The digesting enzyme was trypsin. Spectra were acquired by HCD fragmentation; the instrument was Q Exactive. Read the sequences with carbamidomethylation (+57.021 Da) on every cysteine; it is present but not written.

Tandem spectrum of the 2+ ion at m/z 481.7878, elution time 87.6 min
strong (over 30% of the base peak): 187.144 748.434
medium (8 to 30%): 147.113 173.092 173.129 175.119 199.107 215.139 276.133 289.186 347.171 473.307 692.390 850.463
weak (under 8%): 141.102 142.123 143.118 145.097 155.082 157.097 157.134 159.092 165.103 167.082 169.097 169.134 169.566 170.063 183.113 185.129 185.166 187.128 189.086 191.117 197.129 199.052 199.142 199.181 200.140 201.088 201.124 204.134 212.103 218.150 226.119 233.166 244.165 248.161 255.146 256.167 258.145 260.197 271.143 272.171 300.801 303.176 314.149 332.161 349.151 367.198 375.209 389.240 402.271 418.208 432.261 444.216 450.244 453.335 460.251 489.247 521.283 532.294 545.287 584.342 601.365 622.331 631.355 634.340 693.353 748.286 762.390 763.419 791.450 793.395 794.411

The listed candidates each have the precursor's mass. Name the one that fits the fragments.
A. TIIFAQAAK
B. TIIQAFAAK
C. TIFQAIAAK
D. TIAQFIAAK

Answer: C
Ion matches (b and y): 5 for A, 5 for B, 8 for C and 6 for D.

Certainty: firm
Ion assignments: a2 = 187.144 | y7 = 748.434 | y1 = 147.113 | b2 = 215.139 | internal-FQA = 347.171 | y3 = 289.186 | internal-FQ = 276.133 | y5 = 473.307 | y6 = 601.365 | y4 = 402.271 | y2 = 218.150 | y2-NH3 = 201.124 | y6-NH3 = 584.342 | y2-H2O = 200.140 | internal-IFQA = 460.251 | b2-H2O = 197.129 | internal-AIA = 256.167 | internal-AI-CO = 157.134 | internal-AI = 185.129